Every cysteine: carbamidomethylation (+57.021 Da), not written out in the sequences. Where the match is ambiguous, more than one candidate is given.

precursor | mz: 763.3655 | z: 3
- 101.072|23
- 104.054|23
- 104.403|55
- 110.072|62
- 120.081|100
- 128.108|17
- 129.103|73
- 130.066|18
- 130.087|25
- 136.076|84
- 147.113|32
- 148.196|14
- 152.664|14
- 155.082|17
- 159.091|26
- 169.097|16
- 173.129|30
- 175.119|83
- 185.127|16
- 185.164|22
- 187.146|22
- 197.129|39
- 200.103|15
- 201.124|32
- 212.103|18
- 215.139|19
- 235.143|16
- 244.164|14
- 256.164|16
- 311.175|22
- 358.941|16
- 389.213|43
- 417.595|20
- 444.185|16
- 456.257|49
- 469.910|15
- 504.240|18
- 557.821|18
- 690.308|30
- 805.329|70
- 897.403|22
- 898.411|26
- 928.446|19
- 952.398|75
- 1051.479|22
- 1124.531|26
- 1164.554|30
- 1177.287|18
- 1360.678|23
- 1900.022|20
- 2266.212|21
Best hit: VTM[+15.9949]ELGGHSPVLVFDDADVDR
Assignment confidence: confident, 99%
Monoisotopic mass: 2287.0791 Da; Precursor error: -1.9 ppm; Intensity explained: 45%; Bonds covered: 10 of 20; From protein: Aldehyde dehydrogenase (NAD) family protein (L490_4892, A0ABR4RFT1); Position in protein: 246-266; Species: Bordetella bronchiseptica
Annotated peaks: 175.12 [y1] | 389.21 [y3] | 504.24 [y4] | 690.31 [y6] | 805.33 [y7] | 952.40 [y8] | 1051.48 [y9] | 1164.55 [y10] | 1360.68 [y12] | 201.12 [b2] | 1124.53 [b11] | 173.13 [a2] | 197.13 [PV internal] | 104.05 [imm. M] | 110.07 [imm. H] | 120.08 [imm. F]

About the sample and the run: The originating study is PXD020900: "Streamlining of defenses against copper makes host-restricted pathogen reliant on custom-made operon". Organism(s): Bordetella bronchiseptica. The sample: material: cells; medium: Stainer-Scholte medium. Digestion enzyme: trypsin. The instrument was Q Exactive.